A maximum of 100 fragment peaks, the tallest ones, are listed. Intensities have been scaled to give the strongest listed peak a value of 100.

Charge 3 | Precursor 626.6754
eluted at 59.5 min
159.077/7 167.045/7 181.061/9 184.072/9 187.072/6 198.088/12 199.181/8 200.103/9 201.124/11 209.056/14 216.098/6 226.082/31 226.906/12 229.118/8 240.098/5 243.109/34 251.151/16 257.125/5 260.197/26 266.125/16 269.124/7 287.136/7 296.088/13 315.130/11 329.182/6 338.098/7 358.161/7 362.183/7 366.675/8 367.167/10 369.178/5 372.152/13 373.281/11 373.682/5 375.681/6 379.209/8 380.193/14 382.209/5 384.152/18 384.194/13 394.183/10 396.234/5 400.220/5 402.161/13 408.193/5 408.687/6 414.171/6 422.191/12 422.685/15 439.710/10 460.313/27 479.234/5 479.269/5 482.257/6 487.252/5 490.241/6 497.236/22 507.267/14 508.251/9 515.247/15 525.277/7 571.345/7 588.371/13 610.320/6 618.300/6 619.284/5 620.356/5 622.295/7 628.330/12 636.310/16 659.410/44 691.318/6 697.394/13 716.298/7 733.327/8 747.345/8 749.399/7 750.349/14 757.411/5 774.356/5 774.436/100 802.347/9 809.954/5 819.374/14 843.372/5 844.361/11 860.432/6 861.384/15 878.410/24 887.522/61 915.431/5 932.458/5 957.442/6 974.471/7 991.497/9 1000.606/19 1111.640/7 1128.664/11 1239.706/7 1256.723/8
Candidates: {"NQELHQQLLDAQSLIK": "99%"}
Chemical formula: C81H136N24O27; Calculated mass: 1877.0007 Da; Share of listed intensity explained: 66%; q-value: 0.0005; Protein match: Myosin heavy chain V (MyoV, Q9U487); Residues: 1012-1027; Observed mass: 1877.004 Da; Residues the ladder does not order: N1-Q2, I15-K16
Peak assignments:
260.197,y2
373.281,y3
460.313,y4
588.371,y5
659.410,y6
774.436,y7
887.522,y8
1000.606,y9
1128.664,y10
1256.723,y11
697.394,y12^2
243.109,b2
372.152,b3
622.295,b5
750.349,b6
375.681,b6^2
878.410,b7
439.710,b7^2
991.497,b8
571.345,y5-17
757.411,y7-17
379.209,y7-17^2
1111.640,y10-17
1239.706,y11-17
620.356,y11-17^2
226.082,b2-17
733.327,b6-17
366.675,b6-18^2
367.167,b6-17^2
861.384,b7-17
974.471,b8-17
487.252,b8-18^2
159.077,int. DA-28
187.072,int. DA
198.088,int. QS-18
200.103,int. AQ
201.124,int. SL
216.098,int. QS
229.118,int. LD
251.151,int. LH
257.125,int. QQ
266.125,int. HQ
269.124,int. AQS-18
287.136,int. AQS
315.130,int. DAQ
329.182,int. QSL
362.183,int. ELH-18
380.193,int. ELH
394.183,int. HQQ
400.220,int. AQSL
402.161,int. DAQS
507.267,int. LHQQ
508.251,int. QELH

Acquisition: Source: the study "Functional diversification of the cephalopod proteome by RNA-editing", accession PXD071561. Organism: Doryteuthis pealeii. Peptides were produced with trypsin as the protease. Which instrument and fragmentation? Orbitrap Exploris 480 and HCD.